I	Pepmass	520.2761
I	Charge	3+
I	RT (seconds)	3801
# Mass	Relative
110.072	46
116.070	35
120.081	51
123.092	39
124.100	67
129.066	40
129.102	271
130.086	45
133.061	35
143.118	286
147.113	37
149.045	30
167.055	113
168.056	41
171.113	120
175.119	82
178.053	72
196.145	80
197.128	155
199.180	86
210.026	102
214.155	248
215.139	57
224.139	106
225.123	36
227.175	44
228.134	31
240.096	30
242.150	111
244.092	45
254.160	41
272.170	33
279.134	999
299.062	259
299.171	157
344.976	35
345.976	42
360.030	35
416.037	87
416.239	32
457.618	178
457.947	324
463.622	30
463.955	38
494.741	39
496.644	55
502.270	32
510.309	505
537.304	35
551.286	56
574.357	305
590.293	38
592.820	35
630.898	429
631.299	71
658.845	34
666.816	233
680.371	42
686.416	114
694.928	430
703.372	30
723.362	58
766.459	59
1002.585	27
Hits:
  EIDQLEKIQNNSK (0.90)
Mods: none | Matched intensity: 9% | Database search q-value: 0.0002 | Observed mass: 1557.806 Da | Order taken from the database: E1-I2, D3-Q4, L5-E6, Q9-S12
Interpreted peaks:
- y1, 147.113
- y5, 590.293
- y6, 703.372
- y7++, 416.239
- y9++, 537.304
- y11++, 658.845
- y1-H2O, 129.102
- y1-NH3, 130.086
- y10-NH3++, 592.820
- b2-H2O, 225.123
- a2, 215.139

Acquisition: The study's record names Homo sapiens and Mus musculus. The peptides result from digestion with trypsin. Acquired on Q Exactive.